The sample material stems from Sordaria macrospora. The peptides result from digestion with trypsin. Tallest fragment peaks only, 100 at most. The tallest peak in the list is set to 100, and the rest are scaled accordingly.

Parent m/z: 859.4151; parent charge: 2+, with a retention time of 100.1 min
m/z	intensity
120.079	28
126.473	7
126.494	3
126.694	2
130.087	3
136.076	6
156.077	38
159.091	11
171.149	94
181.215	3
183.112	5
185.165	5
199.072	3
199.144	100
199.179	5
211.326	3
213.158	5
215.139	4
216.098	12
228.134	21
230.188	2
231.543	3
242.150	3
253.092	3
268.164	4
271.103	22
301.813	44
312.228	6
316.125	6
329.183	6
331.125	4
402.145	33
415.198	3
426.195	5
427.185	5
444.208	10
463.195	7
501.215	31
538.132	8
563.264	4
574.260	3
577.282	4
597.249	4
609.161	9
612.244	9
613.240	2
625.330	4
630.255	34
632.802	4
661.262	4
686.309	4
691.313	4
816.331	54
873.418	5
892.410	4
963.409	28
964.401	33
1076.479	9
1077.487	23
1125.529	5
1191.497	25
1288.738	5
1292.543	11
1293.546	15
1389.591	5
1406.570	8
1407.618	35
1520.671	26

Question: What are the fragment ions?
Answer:
  120.079 imm F
  156.077 y1
  159.091 imm W
  171.149 a2
  185.165 int(VL-CO)
  199.144 b2
  213.158 int(VL)
  216.098 int(NT)
  228.134 int(LN)
  253.092 y2-H2O
  271.103 y2
  312.228 b3
  329.183 int(LNT)
  331.125 int(NTD)
  402.145 y3
  415.198 int(WEV)
  444.208 int(LNTD)
  463.195 int(FWE)
  501.215 y4
  612.244 y5-H2O
  625.330 b6-NH3
  630.255 y5
  816.331 y6
  963.409 y7
  1076.479 y8
  1191.497 y9
  1292.543 y10
  1293.546 y10 M+1
  1389.591 y11-NH3

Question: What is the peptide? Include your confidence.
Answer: VVLNTDLFWEVMDH
Confidence: 99%

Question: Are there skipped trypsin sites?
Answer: Zero.

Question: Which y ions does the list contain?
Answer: y1, y2, y3, y4, y5, y6, y7, y8, y9 and y10.

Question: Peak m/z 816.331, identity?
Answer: The ion at m/z 816.331 is y6, corresponding to the last 6 residues (WEVMDH), charge 1+.

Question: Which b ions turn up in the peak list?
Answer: b2 and b3.